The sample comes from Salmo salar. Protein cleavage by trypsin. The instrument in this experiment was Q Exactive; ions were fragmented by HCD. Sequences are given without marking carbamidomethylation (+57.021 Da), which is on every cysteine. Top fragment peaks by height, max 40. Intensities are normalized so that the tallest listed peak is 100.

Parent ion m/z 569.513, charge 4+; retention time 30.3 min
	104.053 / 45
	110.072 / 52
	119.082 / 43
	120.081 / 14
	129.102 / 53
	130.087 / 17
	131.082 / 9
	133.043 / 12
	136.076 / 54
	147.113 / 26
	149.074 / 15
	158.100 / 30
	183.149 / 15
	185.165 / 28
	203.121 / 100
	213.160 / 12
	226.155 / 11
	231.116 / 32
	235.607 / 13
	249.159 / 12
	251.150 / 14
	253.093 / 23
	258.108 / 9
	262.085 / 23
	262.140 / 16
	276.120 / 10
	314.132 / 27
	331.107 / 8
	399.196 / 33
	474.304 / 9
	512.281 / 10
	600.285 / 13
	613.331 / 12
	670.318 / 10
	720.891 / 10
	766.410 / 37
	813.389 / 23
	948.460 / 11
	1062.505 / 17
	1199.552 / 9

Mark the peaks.
y(1) = 147.113, y(2) = 262.140, y(3) = 399.196, y(4) = 512.281, y(5) = 613.331, y(8) = 948.460, y(9) = 1062.505, y(10) = 1199.552, y(10)²⁺ = 600.285, y(14)²⁺ = 813.389, b(2) = 231.116, y(1)-H2O = 129.102, y(1)-NH3 = 130.087, a(2) = 203.121, int. IH = 251.150, int. HD = 253.093, int. TC = 262.085, int. PTD = 314.132, immonium M = 104.053, immonium H = 110.072, immonium F = 120.081, immonium C(cam) = 133.043

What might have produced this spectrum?
* MVTCSAPTDIHNGFMTIHDK (99%)

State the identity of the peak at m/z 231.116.
The peak at m/z 231.116 comes from b(2), that is, the first 2 residues (MV), charge 1+.

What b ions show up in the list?
b2.

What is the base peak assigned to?
m/z 203.121 is due to a(2), that is, the first 2 residues (MV), charge 1+, minus CO.

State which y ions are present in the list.
y1, y2, y3, y4, y5, y8, y9, y10 and y14.